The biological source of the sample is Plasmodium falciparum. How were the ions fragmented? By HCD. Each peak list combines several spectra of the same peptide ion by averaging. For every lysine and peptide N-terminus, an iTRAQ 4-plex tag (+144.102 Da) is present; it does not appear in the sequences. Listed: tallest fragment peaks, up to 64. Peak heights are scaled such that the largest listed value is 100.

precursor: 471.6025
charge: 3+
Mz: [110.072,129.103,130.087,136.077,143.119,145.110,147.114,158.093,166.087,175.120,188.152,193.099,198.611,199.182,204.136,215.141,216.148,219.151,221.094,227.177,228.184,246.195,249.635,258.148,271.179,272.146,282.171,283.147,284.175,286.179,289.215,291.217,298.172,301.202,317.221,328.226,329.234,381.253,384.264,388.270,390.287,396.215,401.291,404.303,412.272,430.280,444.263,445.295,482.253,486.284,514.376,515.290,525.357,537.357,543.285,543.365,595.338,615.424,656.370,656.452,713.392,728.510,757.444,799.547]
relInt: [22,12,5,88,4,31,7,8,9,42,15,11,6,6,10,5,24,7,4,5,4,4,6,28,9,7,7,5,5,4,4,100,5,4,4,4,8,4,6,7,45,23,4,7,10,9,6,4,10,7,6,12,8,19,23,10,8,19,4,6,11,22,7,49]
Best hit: HNFIGYFVK (almost certain, 99%)
Calculated mass: 1411.7856 Da | Backbone bonds with an ion: 8 of 8 | Order taken from the database: none
Labelled peaks:
110.072,Imm-H
136.077,Imm-Y
145.110,tag ion
193.099,internal-GY-CO
198.611,b2^2
221.094,internal-GY
272.146,b3^2
282.171,b1
291.217,y1
390.287,y2
396.215,b2
515.290,a3
537.357,y3
543.285,b3
656.370,b4
713.392,b5
757.444,y5